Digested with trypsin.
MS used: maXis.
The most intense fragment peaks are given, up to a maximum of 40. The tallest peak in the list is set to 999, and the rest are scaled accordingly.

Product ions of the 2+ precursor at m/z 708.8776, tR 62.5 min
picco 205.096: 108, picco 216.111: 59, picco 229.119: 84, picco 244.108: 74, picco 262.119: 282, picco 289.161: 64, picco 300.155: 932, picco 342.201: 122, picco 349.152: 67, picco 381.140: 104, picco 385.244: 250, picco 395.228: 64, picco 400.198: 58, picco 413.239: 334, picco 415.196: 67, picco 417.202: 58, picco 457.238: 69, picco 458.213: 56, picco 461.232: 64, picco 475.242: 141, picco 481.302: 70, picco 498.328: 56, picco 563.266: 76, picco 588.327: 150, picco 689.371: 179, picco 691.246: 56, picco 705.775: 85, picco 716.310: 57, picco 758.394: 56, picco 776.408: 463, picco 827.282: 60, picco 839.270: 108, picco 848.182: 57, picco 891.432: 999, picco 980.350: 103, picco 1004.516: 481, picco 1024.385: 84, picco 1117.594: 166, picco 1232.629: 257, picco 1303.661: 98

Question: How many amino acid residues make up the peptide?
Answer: Length: 12 residues.

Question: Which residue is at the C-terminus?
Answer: Arginine, symbol R.

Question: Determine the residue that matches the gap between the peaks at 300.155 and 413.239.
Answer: Spacing 113.084 -> leucine or isoleucine (L/I), residue mass 113.084.

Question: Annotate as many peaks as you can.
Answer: y2 (289.161); y3 (475.242); y4 (588.327); y5 (689.371); y6 (776.408); y7 (891.432); y8 (1004.516); y9 (1117.594); y10 (1232.629); y11 (1303.661); b3 (300.155); b4 (413.239); y3-NH3 (458.213); y6-H2O (758.394); b4-H2O (395.228); a4 (385.244); internal DL (229.119); internal DLL (342.201)

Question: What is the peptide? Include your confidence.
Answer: LADLLDSTLWNR (99%)

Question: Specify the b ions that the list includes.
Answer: b3 and b4.

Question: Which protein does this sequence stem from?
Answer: Dynamin-like protein ARC5 (ARC5, Q84N64), residues 648 to 659 (not unique: other genes encoding it, 3).